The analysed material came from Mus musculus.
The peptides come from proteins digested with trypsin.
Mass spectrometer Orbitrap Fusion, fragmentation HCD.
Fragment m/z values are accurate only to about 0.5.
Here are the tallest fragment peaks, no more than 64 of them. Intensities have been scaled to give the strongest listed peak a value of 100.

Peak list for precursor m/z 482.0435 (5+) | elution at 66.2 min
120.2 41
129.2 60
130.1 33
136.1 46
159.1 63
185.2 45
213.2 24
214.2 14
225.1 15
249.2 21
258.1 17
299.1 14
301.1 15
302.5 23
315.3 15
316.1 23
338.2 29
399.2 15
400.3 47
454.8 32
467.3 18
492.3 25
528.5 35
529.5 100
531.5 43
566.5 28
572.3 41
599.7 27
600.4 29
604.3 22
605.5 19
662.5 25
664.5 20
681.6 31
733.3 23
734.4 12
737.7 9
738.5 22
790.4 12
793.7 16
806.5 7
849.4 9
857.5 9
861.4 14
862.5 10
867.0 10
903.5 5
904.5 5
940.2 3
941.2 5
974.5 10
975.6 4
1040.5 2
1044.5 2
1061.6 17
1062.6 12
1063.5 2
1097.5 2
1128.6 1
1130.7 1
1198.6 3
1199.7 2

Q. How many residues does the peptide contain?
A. 18 residues long.

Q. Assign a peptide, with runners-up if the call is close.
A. IVWEFEQLYHSLKEHEYR
Confidence in the match: 99%
Could also be: -

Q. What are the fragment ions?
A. 159.1 immonium W, 400.3 y9³⁺, 136.1 immonium Y, 185.2 a2, 531.5 y8²⁺, 120.2 immonium F, 528.5 b4, 454.8 y10³⁺, 681.6 y10²⁺, 338.2 y2, 599.7 y9²⁺, 492.3 y11³⁺, 213.2 b2, 733.3 y5, 604.3 y4, 467.3 y3, 1061.6 y8, 399.2 b3, 861.4 y6, 1062.6 y8 13C, 734.4 y5 13C, 974.5 y7, 737.7 y11²⁺, 857.5 y13-H2O²⁺, 904.5 a7, 975.6 y7 13C, 1198.6 y9, 940.2 y14²⁺, 1097.5 y16²⁺, 1044.5 y8-NH3, 1199.7 y9 13C

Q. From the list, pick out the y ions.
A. y2, y3, y4, y5, y6, y7, y8, y9, y10, y11, y14 and y16.

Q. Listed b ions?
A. b2, b3 and b4.

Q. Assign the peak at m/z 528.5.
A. At m/z 528.5: b4, corresponding to the first 4 residues (IVWE), charge 1+.

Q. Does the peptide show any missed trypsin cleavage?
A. missed=1; after K13.